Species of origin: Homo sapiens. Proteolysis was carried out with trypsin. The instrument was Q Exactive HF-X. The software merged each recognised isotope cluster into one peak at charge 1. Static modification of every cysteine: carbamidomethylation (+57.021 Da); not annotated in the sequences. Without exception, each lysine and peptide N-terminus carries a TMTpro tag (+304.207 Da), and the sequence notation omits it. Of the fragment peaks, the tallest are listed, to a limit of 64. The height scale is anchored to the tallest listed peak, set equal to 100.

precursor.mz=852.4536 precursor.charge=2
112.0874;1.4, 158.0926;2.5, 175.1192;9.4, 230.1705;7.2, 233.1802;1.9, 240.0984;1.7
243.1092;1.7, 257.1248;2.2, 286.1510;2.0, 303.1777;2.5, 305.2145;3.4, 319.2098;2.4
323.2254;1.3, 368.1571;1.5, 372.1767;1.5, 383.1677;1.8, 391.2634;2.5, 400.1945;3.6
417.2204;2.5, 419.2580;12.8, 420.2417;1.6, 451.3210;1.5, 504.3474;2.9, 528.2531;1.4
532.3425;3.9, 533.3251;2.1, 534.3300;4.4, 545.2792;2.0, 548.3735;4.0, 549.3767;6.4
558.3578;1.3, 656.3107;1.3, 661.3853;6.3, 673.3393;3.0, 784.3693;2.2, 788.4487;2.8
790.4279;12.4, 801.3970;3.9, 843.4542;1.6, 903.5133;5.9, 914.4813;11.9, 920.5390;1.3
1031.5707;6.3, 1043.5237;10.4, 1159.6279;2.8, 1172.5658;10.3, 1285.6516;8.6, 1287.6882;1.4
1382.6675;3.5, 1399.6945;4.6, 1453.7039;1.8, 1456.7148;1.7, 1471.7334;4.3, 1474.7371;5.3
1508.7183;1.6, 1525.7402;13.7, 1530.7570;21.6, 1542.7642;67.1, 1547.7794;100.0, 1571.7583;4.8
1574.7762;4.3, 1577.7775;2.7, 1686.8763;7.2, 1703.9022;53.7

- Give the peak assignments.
  175.1192 → y1+ +R
303.1777 → y2+ +Q
417.2204 → y3+ +N
545.2792 → y4+ +Q
673.3393 → y5+ +Q
801.3970 → y6+ +Q
914.4813 → y7+ +L
1043.5237 → y8+ +E
1172.5658 → y9+ +E
1285.6516 → y10+ +I
419.2580 → b1+ +N
532.3425 → b2+ +I
661.3853 → b3+ +E
790.4279 → b4+ +E
903.5133 → b5+ +L
1031.5707 → b6+ +Q
1159.6279 → b7+ +Q
1287.6882 → b8+ +Q
158.0926 → y1-NH3+
286.1510 → y2-NH3+
400.1945 → y3-NH3+
528.2531 → y4-NH3+
656.3107 → y5-NH3+
784.3693 → y6-NH3+
391.2634 → a1+
504.3474 → a2+
843.4542 → precursor-H2O++
1703.9022 → precursor+
372.1767 → internal IEE
112.0874 → imm. R-NH3
305.2145 → intact tag

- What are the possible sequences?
  NIEELQQQNQR (confident)

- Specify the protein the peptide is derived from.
  Nucleoprotein TPR (TPR, P12270), residues 542 to 552.

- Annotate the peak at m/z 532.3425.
  The annotation at m/z 532.3425 is b2+, which stands for the first 2 residues (NI), charge 1+.

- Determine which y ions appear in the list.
  y1, y2, y3, y4, y5, y6, y7, y8, y9 and y10.

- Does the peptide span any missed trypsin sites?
  It has none.